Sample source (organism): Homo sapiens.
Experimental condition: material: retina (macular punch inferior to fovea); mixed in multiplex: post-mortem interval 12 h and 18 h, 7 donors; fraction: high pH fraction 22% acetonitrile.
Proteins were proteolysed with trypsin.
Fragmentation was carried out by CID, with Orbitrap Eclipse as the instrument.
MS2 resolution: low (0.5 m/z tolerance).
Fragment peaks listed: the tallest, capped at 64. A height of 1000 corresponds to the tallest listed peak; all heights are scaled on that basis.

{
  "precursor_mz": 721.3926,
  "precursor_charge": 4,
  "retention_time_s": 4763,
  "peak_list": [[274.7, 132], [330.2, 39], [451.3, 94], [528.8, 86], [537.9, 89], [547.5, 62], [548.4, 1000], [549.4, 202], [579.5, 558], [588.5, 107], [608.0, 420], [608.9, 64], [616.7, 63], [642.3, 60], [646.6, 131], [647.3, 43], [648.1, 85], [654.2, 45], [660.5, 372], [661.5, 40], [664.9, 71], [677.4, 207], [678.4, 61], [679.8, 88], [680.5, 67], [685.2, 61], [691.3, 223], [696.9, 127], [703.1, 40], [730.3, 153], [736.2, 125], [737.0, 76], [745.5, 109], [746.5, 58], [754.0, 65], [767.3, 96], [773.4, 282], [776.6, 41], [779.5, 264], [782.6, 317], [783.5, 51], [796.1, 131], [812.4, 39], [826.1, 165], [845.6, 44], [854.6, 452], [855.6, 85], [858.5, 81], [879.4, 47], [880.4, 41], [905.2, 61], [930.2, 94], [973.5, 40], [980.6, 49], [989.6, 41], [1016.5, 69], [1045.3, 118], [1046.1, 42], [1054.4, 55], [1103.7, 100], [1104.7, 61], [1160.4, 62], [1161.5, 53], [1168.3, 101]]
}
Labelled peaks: 451.3 [y(1) +K[TMTpro]]; 548.4 [y(2) +P]; 274.7 [y(2)++]; 677.4 [y(3) +E]; 776.6 [y(4) +V]; 754.0 [y(11)++]; 782.6 [y(12)++ +G]; 826.1 [y(13)++ +S]; 854.6 [y(14)++ +G]; 745.5 [b(4)]; 858.5 [b(5) +I]; 973.5 [b(6) +D]; 537.9 [b(7)++ +T]; 588.5 [b(8)++ +T]; 796.1 [b(13)++]; 1103.7 [b(19)++]; 1168.3 [b(20)++ +E]; 773.4 [y(12)-H2O++]; 679.8 [b(11)-H2O++]; 930.2 [b(16)-H2O++]; 980.6 [b(17)-H2O++]; 1045.3 [b(18)-H2O++]; 660.5 [b(10)++ or y(3)-NH3]; 549.4 [y(2) isotope]; 678.4 [y(3) isotope]
Interpretation: [TMTpro]-IVDIIDTTGSGDVNTATEVEPK[TMTpro]
Reliability: confident
Modifications: a TMTpro tag on the N-terminus and a TMTpro tag on K22
Explained intensity: 54%
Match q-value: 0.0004
Species: Homo sapiens
Measured neutral mass: 2881.541 Da
Order not shown by the fragments: I1-I4, D12-V13, N14-E18